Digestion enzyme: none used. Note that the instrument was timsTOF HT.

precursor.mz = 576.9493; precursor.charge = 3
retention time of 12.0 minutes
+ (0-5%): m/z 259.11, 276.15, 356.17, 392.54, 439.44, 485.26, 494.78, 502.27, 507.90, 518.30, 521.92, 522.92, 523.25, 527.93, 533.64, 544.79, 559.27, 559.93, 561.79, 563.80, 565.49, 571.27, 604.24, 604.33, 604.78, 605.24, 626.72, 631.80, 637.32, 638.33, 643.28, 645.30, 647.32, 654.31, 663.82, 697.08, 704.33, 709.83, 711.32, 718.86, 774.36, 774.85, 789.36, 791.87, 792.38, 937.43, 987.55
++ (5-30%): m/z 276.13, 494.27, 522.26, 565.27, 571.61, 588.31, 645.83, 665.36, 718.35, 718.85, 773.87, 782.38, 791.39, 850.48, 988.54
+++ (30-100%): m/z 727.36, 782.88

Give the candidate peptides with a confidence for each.
FQYDSTHGKFNGTVK (99%)

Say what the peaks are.
259.11 b2-NH3, 276.13 b2, 485.26 y9-H2O++, 494.27 y9++, 518.30 y5, 527.93 y14+++, 544.79 y10++, 571.27 parent-NH3+++, 588.31 y11++, 645.83 y12++, 665.36 y6, 718.35 y13-H2O++, 718.85 y13-NH3++, 727.36 y13++, 782.38 y14-H2O++, 791.39 y14++, 791.87 b14++, 792.38 b14++ iso1, 850.48 y8, 987.55 y9